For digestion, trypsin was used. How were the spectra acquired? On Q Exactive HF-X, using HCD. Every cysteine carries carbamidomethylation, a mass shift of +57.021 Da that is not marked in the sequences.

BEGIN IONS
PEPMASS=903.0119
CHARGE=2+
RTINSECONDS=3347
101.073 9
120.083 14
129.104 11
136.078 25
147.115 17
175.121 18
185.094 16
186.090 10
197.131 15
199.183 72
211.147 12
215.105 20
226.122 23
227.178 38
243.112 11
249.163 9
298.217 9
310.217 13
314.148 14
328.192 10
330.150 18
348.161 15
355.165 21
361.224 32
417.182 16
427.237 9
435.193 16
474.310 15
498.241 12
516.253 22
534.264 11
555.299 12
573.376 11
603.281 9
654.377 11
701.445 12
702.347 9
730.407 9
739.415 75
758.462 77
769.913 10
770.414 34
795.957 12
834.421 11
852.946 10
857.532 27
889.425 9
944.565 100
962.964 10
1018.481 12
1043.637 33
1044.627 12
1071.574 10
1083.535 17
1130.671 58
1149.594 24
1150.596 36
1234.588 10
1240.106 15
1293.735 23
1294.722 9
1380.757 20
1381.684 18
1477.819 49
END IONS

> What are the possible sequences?
VDIPSYSVSVGQVISVR (90%)

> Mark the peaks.
- Imm-Q, 101.073
- Imm-Y, 136.078
- y1+, 175.121
- int(PS), 185.094
- int(GQ), 186.090
- int(IP), 211.147
- b2+, 215.105
- b3+, 328.192
- int(PSY-H2O), 330.150
- int(PSY), 348.161
- y3+, 361.224
- int(PSYS), 435.193
- y4+, 474.310
- int(PSYSV), 534.264
- y5+, 573.376
- y6+, 701.445
- y14-H2O++, 730.407
- y14++, 739.415
- y7+, 758.462
- y15++, 795.957
- y8+, 857.532
- y9+, 944.565
- y10+, 1043.637
- y11+, 1130.671
- y12+, 1293.735
- y13+, 1380.757
- y14+, 1477.819

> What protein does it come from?
Small ribosomal subunit protein uS4 (rpsD, A0AAW8R8L7, Carnobacterium divergens), residues 127 to 143.

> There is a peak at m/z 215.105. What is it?
m/z 215.105 is identified as b2+, representing the first 2 residues (VD), charge 1+.

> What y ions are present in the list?
y1, y3, y4, y5, y6, y7, y8, y9, y10, y11, y12, y13, y14 and y15.